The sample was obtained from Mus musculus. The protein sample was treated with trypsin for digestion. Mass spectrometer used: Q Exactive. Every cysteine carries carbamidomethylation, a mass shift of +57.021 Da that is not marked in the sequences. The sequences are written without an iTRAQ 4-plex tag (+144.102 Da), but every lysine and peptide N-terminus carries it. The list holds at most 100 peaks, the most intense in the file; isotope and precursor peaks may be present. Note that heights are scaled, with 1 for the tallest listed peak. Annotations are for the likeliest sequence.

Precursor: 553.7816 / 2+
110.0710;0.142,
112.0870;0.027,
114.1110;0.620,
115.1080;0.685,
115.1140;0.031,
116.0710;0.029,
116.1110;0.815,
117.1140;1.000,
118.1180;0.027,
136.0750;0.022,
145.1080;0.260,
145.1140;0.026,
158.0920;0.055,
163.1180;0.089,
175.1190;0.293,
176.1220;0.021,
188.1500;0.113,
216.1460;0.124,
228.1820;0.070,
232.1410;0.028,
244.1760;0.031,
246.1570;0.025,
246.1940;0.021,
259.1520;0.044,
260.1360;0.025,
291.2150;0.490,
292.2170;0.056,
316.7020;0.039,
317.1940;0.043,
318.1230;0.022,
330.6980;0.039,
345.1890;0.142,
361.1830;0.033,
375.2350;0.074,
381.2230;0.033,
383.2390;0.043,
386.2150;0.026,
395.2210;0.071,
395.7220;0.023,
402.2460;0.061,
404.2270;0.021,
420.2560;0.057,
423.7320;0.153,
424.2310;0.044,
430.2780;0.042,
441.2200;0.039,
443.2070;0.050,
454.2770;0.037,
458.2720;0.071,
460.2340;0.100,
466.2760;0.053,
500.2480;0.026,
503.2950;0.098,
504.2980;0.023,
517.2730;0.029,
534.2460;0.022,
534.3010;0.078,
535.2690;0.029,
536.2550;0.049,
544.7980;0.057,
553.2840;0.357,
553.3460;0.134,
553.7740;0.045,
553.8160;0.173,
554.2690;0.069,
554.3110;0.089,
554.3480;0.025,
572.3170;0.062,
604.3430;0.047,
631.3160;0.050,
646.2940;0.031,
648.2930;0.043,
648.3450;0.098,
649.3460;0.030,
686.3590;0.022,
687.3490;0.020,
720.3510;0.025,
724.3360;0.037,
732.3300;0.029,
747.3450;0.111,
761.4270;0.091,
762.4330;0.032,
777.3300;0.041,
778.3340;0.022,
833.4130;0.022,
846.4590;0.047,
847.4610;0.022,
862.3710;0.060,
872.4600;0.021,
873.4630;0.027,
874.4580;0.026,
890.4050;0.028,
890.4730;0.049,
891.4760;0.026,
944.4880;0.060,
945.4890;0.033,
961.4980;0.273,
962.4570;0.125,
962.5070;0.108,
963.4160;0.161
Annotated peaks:
y1: 175.12
y3: 375.24
y6: 720.35
b1: 259.15
b5: 732.33
y1-NH3: 158.09
imm. R-NH3: 112.09
tag ion: 145.11
reporter ion: 114.11
reporter ion: 115.11
reporter ion: 115.11
reporter ion: 116.11
reporter ion: 117.11
reporter ion isotope: 118.12
y1 isotope: 176.12
Interpretation: NQTEDSLR (fairly confident)
PTMs: only the fixed ones; Elemental formula: C41[13C]3H75N14[15N]O18; Mass error: +0.1 ppm; Matched intensity: 41%; Bond coverage: 4 of 7; Source protein: Sarcolemmal membrane-associated protein (Slmap, Q3URD3); Protein positions: 230-237; Neutral mass: 1105.549 Da; Residues the ladder does not order: T3-D5, S6-L7